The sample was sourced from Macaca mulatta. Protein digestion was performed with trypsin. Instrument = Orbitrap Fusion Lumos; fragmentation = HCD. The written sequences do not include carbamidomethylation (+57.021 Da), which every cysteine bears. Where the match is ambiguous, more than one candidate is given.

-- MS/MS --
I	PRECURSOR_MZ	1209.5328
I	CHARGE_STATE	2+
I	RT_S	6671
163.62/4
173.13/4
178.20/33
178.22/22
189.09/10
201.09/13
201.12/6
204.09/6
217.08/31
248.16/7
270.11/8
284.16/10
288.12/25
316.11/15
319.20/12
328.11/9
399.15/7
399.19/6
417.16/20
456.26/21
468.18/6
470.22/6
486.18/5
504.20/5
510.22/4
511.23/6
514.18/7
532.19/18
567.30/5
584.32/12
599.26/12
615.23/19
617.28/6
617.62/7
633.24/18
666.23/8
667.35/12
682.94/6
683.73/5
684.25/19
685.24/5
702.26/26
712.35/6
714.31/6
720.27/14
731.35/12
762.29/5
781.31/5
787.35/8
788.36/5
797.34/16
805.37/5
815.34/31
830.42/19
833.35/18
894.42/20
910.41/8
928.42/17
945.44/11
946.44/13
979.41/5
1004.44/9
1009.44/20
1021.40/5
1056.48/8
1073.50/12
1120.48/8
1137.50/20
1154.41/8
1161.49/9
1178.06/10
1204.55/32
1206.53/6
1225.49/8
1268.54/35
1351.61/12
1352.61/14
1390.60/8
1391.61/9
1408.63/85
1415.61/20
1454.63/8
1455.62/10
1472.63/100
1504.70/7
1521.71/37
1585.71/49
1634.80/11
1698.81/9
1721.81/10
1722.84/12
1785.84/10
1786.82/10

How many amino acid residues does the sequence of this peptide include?
Peptide length = 21 residues.

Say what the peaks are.
* 173.13 = internal SL-28
* 189.09 = a2
* 201.09 = internal EA
* 201.12 = internal SL
* 217.08 = b2
* 248.16 = y2
* 270.11 = b3-18
* 288.12 = b3
* 316.11 = internal AED
* 319.20 = y3
* 399.15 = b4-18
* 417.16 = b4
* 456.26 = y4
* 514.18 = b5-18
* 532.19 = b5
* 584.32 = y5
* 615.23 = b6-18
* 633.24 = b6
* 667.35 = y6-64
* 702.26 = b7-18
* 720.27 = b7
* 731.35 = y6
* 815.34 = b8-18
* 830.42 = y7-64
* 833.35 = b8
* 894.42 = y7
* 928.42 = b9-18
* 945.44 = y8-64
* 946.44 = b9
* 1009.44 = y8
* 1120.48 = y9-17
* 1137.50 = y9
* 1204.55 = y10-64
* 1268.54 = y10
* 1351.61 = y11-64
* 1352.61 = y11-64+i
* 1391.61 = b13-18
* 1408.63 = y12-64
* 1415.61 = y11
* 1454.63 = y12-18
* 1455.62 = y12-17
* 1472.63 = y12
* 1521.71 = y13-64
* 1585.71 = y13
* 1634.80 = y14-64
* 1698.81 = y14
* 1785.84 = y15

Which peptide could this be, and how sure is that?
SEAEDTSLLGFMQDYM(+15.99)QHATK
Confidence: 99%

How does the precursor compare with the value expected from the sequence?
The error is -0.2 ppm relative to the theoretical m/z of 1209.5330.

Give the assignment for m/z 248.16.
m/z 248.16 is assigned as y2, that is, the last 2 residues (TK), charge 1+.

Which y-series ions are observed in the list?
y2, y3, y4, y5, y6, y7, y8, y9, y10, y11, y12, y13, y14 and y15.

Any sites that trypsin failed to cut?
The peptide contains none.